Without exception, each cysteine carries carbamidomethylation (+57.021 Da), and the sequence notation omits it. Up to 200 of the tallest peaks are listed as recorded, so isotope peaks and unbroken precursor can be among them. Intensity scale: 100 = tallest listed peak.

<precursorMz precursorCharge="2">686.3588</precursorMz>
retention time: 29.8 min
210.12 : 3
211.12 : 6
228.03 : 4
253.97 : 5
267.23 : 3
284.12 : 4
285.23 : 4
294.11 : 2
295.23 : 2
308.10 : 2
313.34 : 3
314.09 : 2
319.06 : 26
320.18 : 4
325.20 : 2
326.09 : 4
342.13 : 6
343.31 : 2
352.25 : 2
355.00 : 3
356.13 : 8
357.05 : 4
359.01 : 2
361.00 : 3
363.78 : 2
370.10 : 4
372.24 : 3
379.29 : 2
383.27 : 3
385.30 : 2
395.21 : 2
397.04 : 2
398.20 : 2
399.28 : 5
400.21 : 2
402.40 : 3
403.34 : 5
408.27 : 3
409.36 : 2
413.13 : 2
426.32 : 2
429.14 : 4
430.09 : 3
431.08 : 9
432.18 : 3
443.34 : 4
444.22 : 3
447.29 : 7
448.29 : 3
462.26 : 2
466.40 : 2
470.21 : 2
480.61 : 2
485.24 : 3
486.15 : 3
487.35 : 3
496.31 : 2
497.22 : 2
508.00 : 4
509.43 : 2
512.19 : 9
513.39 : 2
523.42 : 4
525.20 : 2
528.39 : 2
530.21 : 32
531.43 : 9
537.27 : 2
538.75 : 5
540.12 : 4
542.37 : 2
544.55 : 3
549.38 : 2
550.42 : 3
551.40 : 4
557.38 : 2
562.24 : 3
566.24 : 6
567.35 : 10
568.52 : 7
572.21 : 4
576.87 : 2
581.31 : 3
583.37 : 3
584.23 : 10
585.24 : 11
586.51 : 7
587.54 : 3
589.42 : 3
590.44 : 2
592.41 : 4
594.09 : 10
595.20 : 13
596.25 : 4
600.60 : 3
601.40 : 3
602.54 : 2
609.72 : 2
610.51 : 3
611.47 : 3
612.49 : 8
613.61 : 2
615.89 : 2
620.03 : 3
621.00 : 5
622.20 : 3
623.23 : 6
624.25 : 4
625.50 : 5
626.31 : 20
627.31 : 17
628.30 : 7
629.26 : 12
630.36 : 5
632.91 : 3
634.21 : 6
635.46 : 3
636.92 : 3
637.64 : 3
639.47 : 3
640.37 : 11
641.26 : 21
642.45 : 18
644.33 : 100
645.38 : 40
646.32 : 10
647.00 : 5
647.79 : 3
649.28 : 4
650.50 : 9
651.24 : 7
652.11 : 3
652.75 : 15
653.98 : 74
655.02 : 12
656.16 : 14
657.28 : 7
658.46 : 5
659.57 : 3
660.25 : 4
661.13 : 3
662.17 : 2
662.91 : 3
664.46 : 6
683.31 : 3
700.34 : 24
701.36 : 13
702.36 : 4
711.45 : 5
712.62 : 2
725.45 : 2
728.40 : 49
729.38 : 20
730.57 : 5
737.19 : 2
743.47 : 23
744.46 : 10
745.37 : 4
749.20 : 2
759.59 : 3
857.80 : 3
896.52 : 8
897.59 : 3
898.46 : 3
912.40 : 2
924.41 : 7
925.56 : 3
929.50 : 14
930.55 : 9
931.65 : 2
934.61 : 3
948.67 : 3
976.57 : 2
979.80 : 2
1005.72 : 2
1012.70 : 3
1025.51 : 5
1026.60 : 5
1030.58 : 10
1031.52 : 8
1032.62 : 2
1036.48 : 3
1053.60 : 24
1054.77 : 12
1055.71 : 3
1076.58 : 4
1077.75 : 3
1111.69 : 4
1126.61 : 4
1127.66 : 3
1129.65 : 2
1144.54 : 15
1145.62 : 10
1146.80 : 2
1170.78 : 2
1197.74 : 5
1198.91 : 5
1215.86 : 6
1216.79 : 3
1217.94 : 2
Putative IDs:
- ARNTWVPVEGSR (99%)
Elemental formula: C59H94N20O18
Monoisotopic mass: 1370.7055 Da
Precursor mass error: -1.8 ppm
Matched intensity: 37%
Backbone bonds with an ion: 7 of 11
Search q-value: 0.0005
From protein: Zona pellucida sperm-binding protein 3 (ZP3, P79762)
Position in protein: 318-329
Protein's organism: Gallus gallus
Stretches of unproven order: A1-R2, P7-V8, G10-R12
Fragment assignments: y6 644.33, b6 728.40, y6 isotope 645.38, y5-NH3 530.21, y3 319.06, b9 1053.60, y7 743.47, y6-H2O 626.31, b6 isotope 729.38, y10 1144.54, y8 929.50, b5 629.26, b9 isotope 1054.77, y10 isotope 1145.62, y9 1030.58, y7 isotope 744.46, y8 isotope 930.55, a8 896.52, y9 isotope 1031.52, b8 924.41, b2-NH3 211.12, b3 342.13, b5 isotope 630.36, y10-H2O 1126.61, b2-H2O 210.12, y10-H2O isotope 1127.66, b9-NH3 1036.48, b8 isotope 925.56, b3-NH3 325.20

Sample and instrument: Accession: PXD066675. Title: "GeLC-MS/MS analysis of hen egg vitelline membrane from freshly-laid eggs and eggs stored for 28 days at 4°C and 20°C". The analysed material came from Gallus gallus. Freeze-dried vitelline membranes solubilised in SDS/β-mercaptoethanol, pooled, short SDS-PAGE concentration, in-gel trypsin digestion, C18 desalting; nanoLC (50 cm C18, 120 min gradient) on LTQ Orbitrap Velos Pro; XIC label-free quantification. Sample details: strain: Lohmann Tradition laying hens; material: egg vitelline membrane; time: 0 days (freshly laid); treatment: none (freshly laid). Enzyme used for proteolysis: trypsin. Spectrometer: LTQ Orbitrap Velos. Fragments were measured at unit resolution, so match them within 0.5 m/z.